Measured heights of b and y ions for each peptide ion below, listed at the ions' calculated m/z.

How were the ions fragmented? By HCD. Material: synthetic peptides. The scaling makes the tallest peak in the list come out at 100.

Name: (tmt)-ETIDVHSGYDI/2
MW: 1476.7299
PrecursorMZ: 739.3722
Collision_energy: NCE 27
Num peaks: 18
247.13 3 y2
359.21 3 b1
410.19 2 y3
460.26 2 b2
462.75 27 b6^2
506.27 33 b7^2
534.78 27 b8^2
554.25 10 y5
573.34 2 b3
616.31 38 b9^2
673.82 100 b10^2
688.37 61 b4
691.30 12 y6
787.44 30 b5
790.37 23 y7
924.50 20 b6
1011.53 3 b7
1119.53 1 y10

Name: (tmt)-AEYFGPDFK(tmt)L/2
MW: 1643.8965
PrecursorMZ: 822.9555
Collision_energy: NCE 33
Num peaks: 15
301.21 33 b1
430.25 72 b2
489.36 21 y2
593.31 63 b3
636.43 100 y3
740.38 50 b4
757.41 55 b9^2
797.40 35 b5
848.51 31 y5
905.53 54 y6
1009.48 64 b7
1052.60 37 y7
1156.55 8 b8
1215.66 24 y8
1344.70 12 y9

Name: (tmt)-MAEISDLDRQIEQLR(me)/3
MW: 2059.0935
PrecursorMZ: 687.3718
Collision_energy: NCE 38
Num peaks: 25
189.13 57 y1
302.22 7 y2
361.21 17 b1
430.28 20 y3
432.25 13 b2
478.79 58 y7^2
559.32 19 y4
561.29 47 b3
592.84 100 y9^2
630.83 16 b9^2
650.35 5 y10^2
672.40 15 y5
674.37 19 b4
693.87 4 y11^2
694.86 16 b10^2
750.41 16 y12^2
751.40 18 b11^2
761.41 9 b5
800.46 15 y6
815.92 35 b12^2
850.45 18 y14^2
876.43 56 b6
879.95 31 b13^2
936.49 10 b14^2
1104.54 15 b8

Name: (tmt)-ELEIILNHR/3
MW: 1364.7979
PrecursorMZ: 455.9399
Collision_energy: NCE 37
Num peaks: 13
175.12 19 y1
270.16 2 y4^2
312.18 8 y2
326.70 1 y5^2
359.21 21 b1
426.22 24 y3
472.30 29 b2
539.30 48 y4
601.34 100 b3
652.39 22 y5
714.42 30 b4
765.47 4 y6
827.51 4 b5

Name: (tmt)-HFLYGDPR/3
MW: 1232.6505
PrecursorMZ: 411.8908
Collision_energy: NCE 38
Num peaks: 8
175.12 26 y1
184.12 4 b1^2
257.65 4 b2^2
272.17 100 y2
367.23 58 b1
514.30 26 b2
607.28 1 y5
627.38 5 b3

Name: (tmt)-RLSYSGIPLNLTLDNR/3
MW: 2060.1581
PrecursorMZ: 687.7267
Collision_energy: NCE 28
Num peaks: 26
175.12 6 y1
289.16 85 y2
375.23 1 b4^2
404.19 8 y3
418.75 3 b5^2
423.23 1 y7^2
447.26 20 b6^2
503.80 100 b7^2
517.27 14 y4
528.30 68 y9^2
552.32 23 b8^2
584.84 1 y10^2
608.87 25 b9^2
618.32 36 y5
665.89 33 b10^2
722.43 14 b11^2
731.40 16 y6
772.95 3 b12^2
836.48 2 b5
845.45 33 y7
887.01 29 b14^2
893.50 13 b6
958.53 11 y8
1006.59 41 b7
1055.58 32 y9
1216.73 1 b9

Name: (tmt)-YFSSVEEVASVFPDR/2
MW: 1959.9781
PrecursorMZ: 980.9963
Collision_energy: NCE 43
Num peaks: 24
175.12 100 y1
290.15 4 y2
387.20 32 y3
393.23 72 b1
534.27 18 y4
540.30 27 b2
627.33 24 b3
633.34 7 y5
714.37 40 b4
720.37 6 y6
791.40 11 y7
813.43 27 b5
890.47 19 y8
942.48 34 b6
1019.52 12 y9
1071.52 44 b7
1148.56 7 y10
1170.59 11 b8
1241.63 6 b9
1247.63 6 y11
1328.66 5 b10
1334.66 6 y12
1421.69 6 y13
1568.76 8 y14

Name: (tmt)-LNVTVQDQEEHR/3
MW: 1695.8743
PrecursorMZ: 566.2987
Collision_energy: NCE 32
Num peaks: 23
156.59 3 y2^2
175.12 27 y1
312.18 31 y2
343.25 9 b1
349.66 2 y5^2
407.18 6 y6^2
441.22 18 y3
457.30 75 b2
471.21 10 y7^2
520.74 5 y8^2
556.37 84 b3
570.26 28 y4
571.27 12 y9^2
657.41 100 b4
698.32 35 y5
756.48 43 b5
813.35 70 y6
884.54 7 b6
941.41 56 y7
999.57 7 b7
1040.48 15 y8
1141.52 3 y9
1385.71 2 b10

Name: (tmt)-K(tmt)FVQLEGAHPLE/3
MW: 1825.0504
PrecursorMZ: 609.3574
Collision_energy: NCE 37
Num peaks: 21
148.06 5 y1
261.14 33 y2
294.22 5 b1^2
358.20 42 y3
367.75 8 b2^2
417.29 15 b3^2
481.32 50 b4^2
495.26 1 y4
537.86 23 b5^2
587.43 6 b1
602.38 31 b6^2
630.89 100 b7^2
666.41 69 b8^2
734.50 3 b2
734.94 6 b9^2
833.56 4 b3
961.62 5 b4
1074.71 2 b5
1203.75 3 b6
1260.77 6 b7
1331.81 8 b8

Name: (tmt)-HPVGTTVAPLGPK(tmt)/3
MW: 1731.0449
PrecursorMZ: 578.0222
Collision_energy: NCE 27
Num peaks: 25
237.17 9 y2^2
265.68 4 y3^2
282.18 4 b3^2
310.69 3 b4^2
322.22 3 y4^2
361.21 8 b5^2
367.23 12 b1
370.75 100 y5^2
376.28 12 y1
406.27 28 y6^2
411.74 49 b6^2
461.27 46 b7^2
473.33 55 y2
496.79 85 b8^2
530.35 74 y3
545.32 14 b9^2
601.86 7 b10^2
630.37 7 b11^2
643.43 16 y4
721.42 3 b5
740.49 100 y5
811.52 14 y6
822.47 8 b6
921.54 18 b7
992.57 51 b8

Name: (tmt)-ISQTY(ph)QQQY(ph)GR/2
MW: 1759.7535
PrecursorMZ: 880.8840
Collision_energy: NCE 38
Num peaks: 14
175.12 41 y1
232.14 28 y2
343.25 100 b1
430.29 32 b2
475.17 28 y3
558.34 26 b3
603.23 15 y4
659.39 29 b4
902.42 25 b5
1030.48 16 b6
1102.38 12 y7
1158.54 16 b7
1203.42 13 y8
1418.51 29 y10

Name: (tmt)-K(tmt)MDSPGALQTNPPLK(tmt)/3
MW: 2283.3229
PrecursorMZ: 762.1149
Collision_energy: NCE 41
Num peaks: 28
293.71 20 y3^2
294.22 9 b1^2
342.24 23 y4^2
359.74 2 b2^2
376.28 68 y1
417.25 96 b3^2
460.77 19 b4^2
489.36 32 y2
509.29 5 b5^2
537.80 68 b6^2
573.32 79 b7^2
586.41 96 y3
587.43 41 b1
629.87 28 b8^2
683.47 100 y4
693.89 16 b9^2
718.47 5 b2
744.42 2 b10^2
797.51 7 y5
801.44 2 b11^2
833.50 43 b3
898.56 4 y6
920.53 14 b4
1026.61 1 y7
1074.60 10 b6
1145.64 17 b7
1258.72 7 b8
1386.78 2 b9

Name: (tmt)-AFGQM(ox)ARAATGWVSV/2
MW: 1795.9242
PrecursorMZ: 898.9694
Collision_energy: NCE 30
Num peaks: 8
205.12 17 y2
301.21 42 b1
448.28 25 b2
633.36 8 b4
654.34 17 b11^2
747.38 67 b12^2
796.91 100 b13^2
840.43 42 b14^2

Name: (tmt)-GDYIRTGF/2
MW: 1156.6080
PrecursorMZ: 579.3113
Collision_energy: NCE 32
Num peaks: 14
166.09 29 y1
223.11 33 y2
287.19 7 b1
324.16 22 y3
402.22 100 b2
417.74 66 b5^2
468.26 13 b6^2
480.26 6 y4
496.77 18 b7^2
565.28 65 b3
593.34 9 y5
678.37 41 b4
756.40 73 y6
871.43 6 y7